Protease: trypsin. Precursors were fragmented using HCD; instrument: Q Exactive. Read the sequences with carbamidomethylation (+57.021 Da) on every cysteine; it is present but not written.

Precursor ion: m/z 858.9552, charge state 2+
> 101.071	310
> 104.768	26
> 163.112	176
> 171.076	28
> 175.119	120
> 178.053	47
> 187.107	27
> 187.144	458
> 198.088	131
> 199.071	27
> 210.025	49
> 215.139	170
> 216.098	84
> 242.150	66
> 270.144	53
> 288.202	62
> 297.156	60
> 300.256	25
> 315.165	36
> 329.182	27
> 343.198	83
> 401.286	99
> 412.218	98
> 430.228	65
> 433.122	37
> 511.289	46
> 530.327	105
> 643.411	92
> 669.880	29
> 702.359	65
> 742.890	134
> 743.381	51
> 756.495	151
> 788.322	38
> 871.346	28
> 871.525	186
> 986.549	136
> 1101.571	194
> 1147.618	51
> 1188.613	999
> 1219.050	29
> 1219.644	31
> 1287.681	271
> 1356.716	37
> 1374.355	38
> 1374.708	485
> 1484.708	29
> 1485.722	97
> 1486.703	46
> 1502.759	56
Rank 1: TLQSVSDDDLLELIR [0.99]
Molecular formula: C73H125N19O28 | Monoisotopic mass: 1715.8941 Da | Bond coverage: 13 of 14 | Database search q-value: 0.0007 | Precursor neutral mass: 1715.896 Da | Termini: one end was not made by the enzyme | Order not shown by the fragments: T1-L2
Labelled peaks: 175.119 [y1+], 288.202 [y2+], 401.286 [y3+], 530.327 [y4+], 643.411 [y5+], 756.495 [y6+], 871.525 [y7+], 986.549 [y8+], 1101.571 [y9+], 1188.613 [y10+], 1287.681 [y11+], 1374.708 [y12+], 1502.759 [y13+], 215.139 [b2+], 343.198 [b3+], 430.228 [b4+], 1356.716 [y12-H2O+], 1485.722 [y13-NH3+], 742.890 [y13-H2O++], 743.381 [y13-NH3++], 412.218 [b4-H2O+], 511.289 [b5-H2O+], 187.144 [a2+], 187.107 [int SV], 198.088 [int QS-H2O], 216.098 [int QS], 242.150 [int LQ], 297.156 [int QSV-H2O], 315.165 [int QSV], 329.182 [int LQS], 433.122 [int SDDD], 101.071 [imm Q]